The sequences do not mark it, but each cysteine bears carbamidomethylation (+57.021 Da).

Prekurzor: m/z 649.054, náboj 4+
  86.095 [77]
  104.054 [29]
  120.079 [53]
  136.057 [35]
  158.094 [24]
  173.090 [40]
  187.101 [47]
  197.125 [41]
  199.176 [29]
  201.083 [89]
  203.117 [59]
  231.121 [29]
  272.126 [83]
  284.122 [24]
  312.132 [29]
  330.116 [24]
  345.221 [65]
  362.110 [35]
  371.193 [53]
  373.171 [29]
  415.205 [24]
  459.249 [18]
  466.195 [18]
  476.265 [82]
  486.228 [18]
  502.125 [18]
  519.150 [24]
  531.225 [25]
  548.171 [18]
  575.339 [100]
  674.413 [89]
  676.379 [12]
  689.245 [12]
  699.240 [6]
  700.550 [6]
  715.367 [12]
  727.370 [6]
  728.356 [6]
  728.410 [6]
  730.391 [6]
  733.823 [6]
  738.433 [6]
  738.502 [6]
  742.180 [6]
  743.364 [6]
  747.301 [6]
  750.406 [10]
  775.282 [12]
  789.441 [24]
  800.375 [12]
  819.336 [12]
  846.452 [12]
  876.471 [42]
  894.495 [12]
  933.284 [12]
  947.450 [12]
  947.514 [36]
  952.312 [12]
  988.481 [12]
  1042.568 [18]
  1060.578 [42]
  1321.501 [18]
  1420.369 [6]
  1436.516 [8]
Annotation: y3 = 345.22; y4 = 476.27; y5 = 575.34; y6 = 674.41; y7 = 789.44; y8 = 876.47; y9 = 947.51; y10 = 1060.58; b2 = 201.08; b3 = 272.13; b4 = 371.19; b5 = 531.23; b12 = 1321.50; y1-NH3 = 158.09; y4-NH3 = 459.25; y10-H2O = 1042.57; y14-NH3++ = 743.36; a2 = 173.09; internal VM = 231.12; internal ASDV = 373.17; internal CDQD = 519.15; immonium L/I = 86.10; immonium M = 104.05
Top candidate: AEAVCDQDAMDDVILASDVVMVAR
Confidence in the match: confident, 99%
Runners-up: none
Molecular formula: C106H177N29O40S3; Explained intensity: 60%; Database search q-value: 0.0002; Neutral mass: 2592.187 Da; Order not fixed by the main ion series: A1-E2, D6-D12, V13-I14, V22-R24

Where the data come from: The sample was digested using trypsin.